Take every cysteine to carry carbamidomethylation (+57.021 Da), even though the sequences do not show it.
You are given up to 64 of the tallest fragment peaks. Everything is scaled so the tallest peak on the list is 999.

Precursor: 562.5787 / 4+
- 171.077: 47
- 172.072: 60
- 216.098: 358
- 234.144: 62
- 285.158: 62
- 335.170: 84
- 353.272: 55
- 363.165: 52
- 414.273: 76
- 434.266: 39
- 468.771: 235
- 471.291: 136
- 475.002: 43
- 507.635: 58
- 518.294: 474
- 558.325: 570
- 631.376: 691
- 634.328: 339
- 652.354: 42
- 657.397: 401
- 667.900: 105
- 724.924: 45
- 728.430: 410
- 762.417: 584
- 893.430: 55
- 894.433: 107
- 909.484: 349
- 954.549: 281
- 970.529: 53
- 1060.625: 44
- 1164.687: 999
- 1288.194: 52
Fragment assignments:
y4 414.273
y5 471.291
y6 558.325
y7 657.397
y8 728.430
y11 970.529
b8++ 434.266
b9 954.549
b11 1164.687
b13++ 667.900
b14++ 724.924
b9-H2O++ 468.771
internal GN 172.072
internal IGN 285.158
Match: RRADVVAVSPIIGNAAVSGPAVK 0.99
Mods: none; Elemental formula: C98H171N31O29; Calculated mass: 2246.2859 Da; Precursor mass error: -0.1 ppm; Bond coverage: 11 of 22; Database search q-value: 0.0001; Protein: LPPG:FO 2-phospho-L-lactate transferase (cofD, A0A060HC34); Species: Nitrososphaera viennensis; Observed mass: 2246.286 Da; Residues the ladder does not order: R1-V8, P10-I11, P20-K23

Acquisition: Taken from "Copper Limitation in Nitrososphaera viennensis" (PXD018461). The biological material was derived from Nitrososphaera viennensis EN76. Conditions of this sample: strain: EN76; material: cells; treatment: copper limitation (TETA chelator); time: 13 days; extract: TRIzol protein extract. The proteins had been digested by trypsin. Spectra were acquired on Q Exactive Plus. Processing: isotope clusters collapsed and converted to charge 1; other peaks left as measured.